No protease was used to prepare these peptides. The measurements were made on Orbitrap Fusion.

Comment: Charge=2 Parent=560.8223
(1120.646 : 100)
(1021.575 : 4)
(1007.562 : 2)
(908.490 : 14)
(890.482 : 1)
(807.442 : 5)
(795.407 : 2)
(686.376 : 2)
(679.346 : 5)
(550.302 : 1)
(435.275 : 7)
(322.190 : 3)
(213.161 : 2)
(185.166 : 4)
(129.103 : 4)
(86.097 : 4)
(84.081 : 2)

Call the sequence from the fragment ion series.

Charge 2+ and m/z 560.8223 put the neutral mass of the precursor at 1119.630 Da.

y fragments, read from the C-terminus, starting with one water and one proton (19.018):
y 435.275: +416.257 = a stretch of undetermined residues
y 550.302: +115.027 = D
y 679.346: +129.044 = E
y 807.442: +128.096 = K
y 908.490: +101.048 = T
y 1021.575: +113.085 = L/I
Intact peptide (MH+) less the final y ion: 99.06 = V

b ions in order from the N-terminus, measured from a proton (1.007):
b2 213.161: +212.154 = tentatively L/I + V, order unknown
b 686.376: +473.215 = a stretch of undetermined residues
Spacing between the final b ion and MH+ minus water: 416.25 = a stretch of undetermined residues

These steps get as far as VLTKED[gap 416.257], leaving the gaps open. I and L are not distinguished.

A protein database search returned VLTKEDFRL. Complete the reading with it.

FRL weighs 416.254, for the gap of 416.257.
The peptide's calculated mass is 1119.629 Da.

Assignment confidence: 99%
Fragment matches: prec 1120.646, y7 908.490, y3 435.275, y6 807.442, y5 679.346, imm. L/I 86.097, y8 1021.575, a2 185.166, imm. K-NH3 84.081, b2 213.161, b6 686.376, y7-H2O 890.482, y4 550.302